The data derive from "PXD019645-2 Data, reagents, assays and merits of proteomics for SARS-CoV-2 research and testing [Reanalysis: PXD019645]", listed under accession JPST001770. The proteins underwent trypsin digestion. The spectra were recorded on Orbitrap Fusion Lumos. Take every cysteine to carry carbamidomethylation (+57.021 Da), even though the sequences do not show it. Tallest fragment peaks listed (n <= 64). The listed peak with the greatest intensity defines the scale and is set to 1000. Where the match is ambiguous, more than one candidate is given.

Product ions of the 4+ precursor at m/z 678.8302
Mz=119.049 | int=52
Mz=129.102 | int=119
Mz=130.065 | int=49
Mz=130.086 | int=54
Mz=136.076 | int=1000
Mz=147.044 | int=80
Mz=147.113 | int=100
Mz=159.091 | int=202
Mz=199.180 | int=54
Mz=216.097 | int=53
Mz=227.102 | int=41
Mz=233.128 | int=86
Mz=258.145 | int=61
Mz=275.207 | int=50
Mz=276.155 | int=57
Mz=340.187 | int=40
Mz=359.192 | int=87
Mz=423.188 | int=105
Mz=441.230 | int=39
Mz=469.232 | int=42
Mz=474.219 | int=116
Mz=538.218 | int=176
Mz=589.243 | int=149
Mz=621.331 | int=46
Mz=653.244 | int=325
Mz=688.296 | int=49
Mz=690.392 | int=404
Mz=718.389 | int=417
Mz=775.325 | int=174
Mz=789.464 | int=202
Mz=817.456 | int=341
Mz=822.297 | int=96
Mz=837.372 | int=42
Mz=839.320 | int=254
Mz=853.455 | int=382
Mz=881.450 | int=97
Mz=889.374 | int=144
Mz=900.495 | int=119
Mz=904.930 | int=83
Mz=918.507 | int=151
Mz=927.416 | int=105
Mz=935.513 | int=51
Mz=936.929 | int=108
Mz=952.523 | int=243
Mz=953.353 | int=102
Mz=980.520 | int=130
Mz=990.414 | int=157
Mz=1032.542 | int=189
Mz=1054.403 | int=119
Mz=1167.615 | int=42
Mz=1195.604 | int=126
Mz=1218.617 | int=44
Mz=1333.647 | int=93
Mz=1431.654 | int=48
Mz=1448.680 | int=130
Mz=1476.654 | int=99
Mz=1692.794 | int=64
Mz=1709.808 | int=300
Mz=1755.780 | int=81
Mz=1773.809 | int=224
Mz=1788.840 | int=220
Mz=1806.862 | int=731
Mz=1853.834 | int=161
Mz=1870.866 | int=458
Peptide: IIQPELELGNETGCAHLTCEGDKK, 0.60
Fragment assignments: 129.102 [y1-H2O], 130.086 [y1-NH3], 147.113 [y1], 199.180 [a2], 275.207 [y2], 688.296 [y12 2+], 837.372 [y7], 1218.617 [b11-H2O], 1476.654 [y13]